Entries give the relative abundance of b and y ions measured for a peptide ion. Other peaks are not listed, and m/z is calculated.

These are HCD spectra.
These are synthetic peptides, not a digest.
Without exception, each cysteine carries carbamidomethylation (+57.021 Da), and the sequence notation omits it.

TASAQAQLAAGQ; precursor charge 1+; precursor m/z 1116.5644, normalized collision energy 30
<peak mz="147.076" i="1800"/> y1
<peak mz="173.092" i="1899"/> b2
<peak mz="204.098" i="2099"/> y2
<peak mz="275.135" i="1700"/> y3
<peak mz="331.161" i="2900"/> b4
<peak mz="459.220" i="4899"/> b5
<peak mz="530.257" i="9501"/> b6
<peak mz="587.315" i="3501"/> y6
<peak mz="658.315" i="7797"/> b7
<peak mz="771.400" i="9999"/> b8
<peak mz="842.437" i="6000"/> b9

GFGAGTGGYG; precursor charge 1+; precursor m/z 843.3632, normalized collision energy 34
<peak mz="205.097" i="3798"/> b2
<peak mz="239.103" i="6401"/> y2
<peak mz="262.119" i="9999"/> b3
<peak mz="296.124" i="1600"/> y3
<peak mz="333.156" i="1800"/> b4
<peak mz="353.146" i="1999"/> y4
<peak mz="390.177" i="3999"/> b5
<peak mz="454.193" i="1500"/> y5
<peak mz="491.225" i="700"/> b6
<peak mz="511.215" i="1300"/> y6
<peak mz="548.246" i="400"/> b7
<peak mz="582.252" i="500"/> y7
<peak mz="605.268" i="400"/> b8
<peak mz="639.273" i="600"/> y8
<peak mz="768.331" i="300"/> b9

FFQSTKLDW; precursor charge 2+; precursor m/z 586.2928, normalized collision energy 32
<peak mz="205.097" i="7402"/> y1
<peak mz="295.144" i="6098"/> b2
<peak mz="320.124" i="3798"/> y2
<peak mz="423.203" i="1600"/> b3
<peak mz="561.303" i="3601"/> y4
<peak mz="662.351" i="3501"/> y5
<peak mz="749.383" i="9999"/> y6
<peak mz="852.461" i="800"/> b7
<peak mz="877.441" i="6298"/> y7
<peak mz="967.488" i="3300"/> b8
<peak mz="1024.510" i="1100"/> y8

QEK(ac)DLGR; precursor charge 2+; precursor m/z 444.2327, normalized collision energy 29
<peak mz="175.119" i="2400"/> y1
<peak mz="232.140" i="5898"/> y2
<peak mz="258.108" i="600"/> b2
<peak mz="315.682" i="3000"/> y5^2+
<peak mz="345.224" i="7997"/> y3
<peak mz="428.214" i="100"/> b3
<peak mz="460.251" i="9999"/> y4
<peak mz="630.357" i="5600"/> y5
<peak mz="713.346" i="200"/> b6
<peak mz="759.400" i="1400"/> y6

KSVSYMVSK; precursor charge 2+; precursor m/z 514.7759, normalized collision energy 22
<peak mz="147.113" i="1100"/> y1
<peak mz="216.134" i="1300"/> b2
<peak mz="234.145" i="1899"/> y2
<peak mz="315.203" i="500"/> b3
<peak mz="333.213" i="500"/> y3
<peak mz="402.235" i="200"/> b4
<peak mz="441.723" i="100"/> b8^2+
<peak mz="464.254" i="400"/> y4
<peak mz="565.298" i="300"/> b5
<peak mz="627.317" i="500"/> y5
<peak mz="696.339" i="500"/> b6
<peak mz="714.349" i="1800"/> y6
<peak mz="795.407" i="1400"/> b7
<peak mz="813.417" i="2700"/> y7
<peak mz="882.439" i="1400"/> b8
<peak mz="900.450" i="9999"/> y8

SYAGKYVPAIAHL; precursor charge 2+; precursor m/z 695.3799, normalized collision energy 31
<peak mz="251.103" i="5000"/> b2
<peak mz="269.161" i="9999"/> y2
<peak mz="322.140" i="1400"/> b3
<peak mz="340.198" i="4699"/> y3
<peak mz="379.161" i="900"/> b4
<peak mz="453.282" i="800"/> y4
<peak mz="507.256" i="1200"/> b5
<peak mz="524.319" i="400"/> y5
<peak mz="534.814" i="700"/> y10^2+
<peak mz="570.332" i="1500"/> y11^2+
<peak mz="621.372" i="9501"/> y6
<peak mz="629.833" i="1400"/> b12^2+
<peak mz="651.864" i="400"/> y12^2+
<peak mz="670.320" i="2500"/> b6
<peak mz="720.440" i="3000"/> y7
<peak mz="769.388" i="3200"/> b7
<peak mz="883.504" i="4499"/> y8
<peak mz="937.478" i="1400"/> b9
<peak mz="1011.599" i="600"/> y9
<peak mz="1050.562" i="1300"/> b10
<peak mz="1068.620" i="1999"/> y10
<peak mz="1121.599" i="3200"/> b11
<peak mz="1139.657" i="1200"/> y11

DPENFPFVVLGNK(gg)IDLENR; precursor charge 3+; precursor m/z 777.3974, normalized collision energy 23
<peak mz="175.119" i="200"/> y1
<peak mz="213.087" i="1200"/> b2
<peak mz="289.162" i="700"/> y2
<peak mz="342.130" i="1999"/> b3
<peak mz="418.204" i="600"/> y3
<peak mz="456.173" i="2300"/> b4
<peak mz="501.272" i="500"/> y7^2+
<peak mz="531.289" i="800"/> y4
<peak mz="558.294" i="600"/> y8^2+
<peak mz="586.805" i="1800"/> y9^2+
<peak mz="603.241" i="3999"/> b5
<peak mz="643.347" i="1899"/> y10^2+
<peak mz="646.315" i="2099"/> y5
<peak mz="692.881" i="1200"/> y11^2+
<peak mz="742.415" i="500"/> y12^2+
<peak mz="759.400" i="2199"/> y6
<peak mz="786.396" i="700"/> b13^2+
<peak mz="815.949" i="400"/> y13^2+
<peak mz="842.938" i="300"/> b14^2+
<peak mz="847.362" i="300"/> b7
<peak mz="864.476" i="9999"/> y14^2+
<peak mz="900.452" i="400"/> b15^2+
<peak mz="938.010" i="3401"/> y15^2+
<peak mz="946.430" i="1000"/> b8
<peak mz="995.031" i="2500"/> y16^2+
<peak mz="1001.537" i="300"/> y7
<peak mz="1021.515" i="100"/> b17^2+
<peak mz="1045.499" i="900"/> b9
<peak mz="1059.553" i="1000"/> y17^2+
<peak mz="1115.580" i="400"/> y8
<peak mz="1158.583" i="400"/> b10
<peak mz="1172.602" i="1200"/> y9
<peak mz="1215.604" i="100"/> b11
<peak mz="1285.686" i="500"/> y10
<peak mz="1384.754" i="200"/> y11

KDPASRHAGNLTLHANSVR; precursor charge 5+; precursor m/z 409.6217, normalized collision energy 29
<peak mz="175.119" i="1999"/> y1
<peak mz="181.113" i="100"/> y3^2+
<peak mz="244.129" i="1300"/> b2
<peak mz="264.809" i="400"/> b7^3+
<peak mz="274.187" i="600"/> y2
<peak mz="288.488" i="300"/> b8^3+
<peak mz="299.835" i="100"/> y8^3+
<peak mz="307.495" i="1100"/> b9^3+
<peak mz="328.180" i="200"/> b6^2+
<peak mz="337.530" i="200"/> y9^3+
<peak mz="341.182" i="300"/> b3
<peak mz="342.183" i="9999"/> y6^2+
<peak mz="345.509" i="700"/> b10^3+
<peak mz="361.219" i="1600"/> y3
<peak mz="383.204" i="500"/> b11^3+
<peak mz="396.709" i="3701"/> b7^2+
<peak mz="398.725" i="4299"/> y7^2+
<peak mz="416.886" i="300"/> b12^3+
<peak mz="418.230" i="300"/> y12^3+
<peak mz="432.228" i="500"/> b8^2+
<peak mz="449.249" i="6899"/> y8^2+
<peak mz="460.738" i="1800"/> b9^2+
<peak mz="475.262" i="4499"/> y4
<peak mz="505.791" i="1800"/> y9^2+
<peak mz="517.760" i="4699"/> b10^2+
<peak mz="544.961" i="1000"/> y15^3+
<peak mz="546.299" i="8398"/> y5
<peak mz="562.812" i="900"/> y10^2+
<peak mz="568.640" i="1999"/> y16^3+
<peak mz="574.302" i="1100"/> b11^2+
<peak mz="591.323" i="1000"/> y11^2+
<peak mz="624.826" i="600"/> b12^2+
<peak mz="655.352" i="200"/> b6
<peak mz="681.368" i="300"/> b13^2+
<peak mz="683.358" i="3501"/> y6
<peak mz="695.371" i="200"/> y13^2+
<peak mz="792.411" i="800"/> b7
<peak mz="796.442" i="700"/> y7
<peak mz="897.490" i="400"/> y8

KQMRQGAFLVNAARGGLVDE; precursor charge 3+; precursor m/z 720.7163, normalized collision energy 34
<peak mz="148.060" i="6401"/> y1
<peak mz="257.161" i="400"/> b2
<peak mz="263.087" i="8900"/> y2
<peak mz="362.156" i="300"/> y3
<peak mz="365.195" i="300"/> b6^2+
<peak mz="388.201" i="400"/> b3
<peak mz="400.713" i="2400"/> b7^2+
<peak mz="474.248" i="6000"/> b8^2+
<peak mz="530.790" i="5600"/> b9^2+
<peak mz="544.302" i="1100"/> b4
<peak mz="580.324" i="1400"/> b10^2+
<peak mz="637.345" i="600"/> b11^2+
<peak mz="672.864" i="500"/> b12^2+
<peak mz="708.382" i="400"/> b13^2+
<peak mz="729.382" i="400"/> b6
<peak mz="745.384" i="1100"/> y7
<peak mz="786.433" i="1200"/> b14^2+
<peak mz="800.420" i="2600"/> b7
<peak mz="816.421" i="3100"/> y8
<peak mz="843.454" i="3200"/> b16^2+
<peak mz="887.458" i="4199"/> y9
<peak mz="899.997" i="5698"/> b17^2+
<peak mz="947.488" i="3999"/> b8
<peak mz="949.531" i="3200"/> b18^2+
<peak mz="952.494" i="1200"/> y18^2+
<peak mz="1001.501" i="9999"/> y10
<peak mz="1007.044" i="3999"/> b19^2+
<peak mz="1016.523" i="1300"/> y19^2+
<peak mz="1060.572" i="2700"/> b9
<peak mz="1100.569" i="4199"/> y11
<peak mz="1159.641" i="700"/> b10
<peak mz="1213.654" i="800"/> y12

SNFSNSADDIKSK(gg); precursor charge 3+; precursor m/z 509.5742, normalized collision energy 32
<peak mz="131.081" i="700"/> y1^2+
<peak mz="202.082" i="9999"/> b2
<peak mz="261.156" i="700"/> y1
<peak mz="348.188" i="2099"/> y2
<peak mz="349.151" i="1500"/> b3
<peak mz="410.214" i="100"/> y6^2+
<peak mz="436.183" i="600"/> b4
<peak mz="445.733" i="100"/> y7^2+
<peak mz="476.283" i="3601"/> y3
<peak mz="489.249" i="300"/> y8^2+
<peak mz="546.270" i="200"/> y9^2+
<peak mz="550.226" i="200"/> b5
<peak mz="589.367" i="2400"/> y4
<peak mz="589.786" i="200"/> y10^2+
<peak mz="637.258" i="500"/> b6
<peak mz="663.320" i="200"/> y11^2+
<peak mz="704.394" i="1800"/> y5
<peak mz="819.421" i="4499"/> y6
<peak mz="890.458" i="1899"/> y7
<peak mz="977.490" i="1999"/> y8
<peak mz="1091.533" i="400"/> y9
<peak mz="1178.565" i="300"/> y10

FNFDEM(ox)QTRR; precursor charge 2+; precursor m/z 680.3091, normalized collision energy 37
<peak mz="175.119" i="7499"/> y1
<peak mz="262.119" i="9999"/> b2
<peak mz="331.220" i="357"/> y2
<peak mz="354.185" i="714"/> y5^2+
<peak mz="409.187" i="714"/> b3
<peak mz="418.706" i="2142"/> y6^2+
<peak mz="432.268" i="357"/> y3
<peak mz="524.214" i="1071"/> b4
<peak mz="560.326" i="714"/> y4